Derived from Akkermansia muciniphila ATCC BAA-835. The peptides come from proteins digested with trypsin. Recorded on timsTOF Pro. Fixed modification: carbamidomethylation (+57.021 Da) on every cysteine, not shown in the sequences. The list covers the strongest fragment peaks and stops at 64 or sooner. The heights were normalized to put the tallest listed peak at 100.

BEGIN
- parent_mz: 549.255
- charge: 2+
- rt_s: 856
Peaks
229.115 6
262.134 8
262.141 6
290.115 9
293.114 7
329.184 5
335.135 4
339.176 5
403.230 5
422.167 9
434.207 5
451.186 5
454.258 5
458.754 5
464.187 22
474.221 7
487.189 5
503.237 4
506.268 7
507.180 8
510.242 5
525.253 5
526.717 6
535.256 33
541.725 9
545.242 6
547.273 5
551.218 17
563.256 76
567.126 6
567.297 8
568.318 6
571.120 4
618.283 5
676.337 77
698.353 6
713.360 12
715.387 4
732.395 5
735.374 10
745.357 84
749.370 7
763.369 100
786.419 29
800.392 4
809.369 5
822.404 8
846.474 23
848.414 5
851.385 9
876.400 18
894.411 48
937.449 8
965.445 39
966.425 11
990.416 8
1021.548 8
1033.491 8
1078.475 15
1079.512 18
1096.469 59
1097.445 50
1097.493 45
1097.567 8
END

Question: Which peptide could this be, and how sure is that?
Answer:
1. HDGPGVLSMAN: confident, 99%

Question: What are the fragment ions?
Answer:
335.135 → y(3)
422.167 → y(4)
535.256 → y(5)
464.187 → b(5)
563.256 → b(6)
676.337 → b(7)
763.369 → b(8)
894.411 → b(9)
965.445 → b(10)
545.242 → b(6)-H2O
745.357 → b(8)-H2O
876.400 → b(9)-H2O
474.221 → b(10)-H2O^2
735.374 → a(8)
937.449 → a(10)
1097.493 → prec
290.115 → int SMA

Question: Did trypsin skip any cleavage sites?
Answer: None present.

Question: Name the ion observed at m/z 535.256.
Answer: It is y(5) at m/z 535.256: the last 5 residues (LSMAN), charge 1+.

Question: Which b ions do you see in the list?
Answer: b5, b6, b7, b8, b9 and b10.

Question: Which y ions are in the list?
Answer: y3, y4 and y5.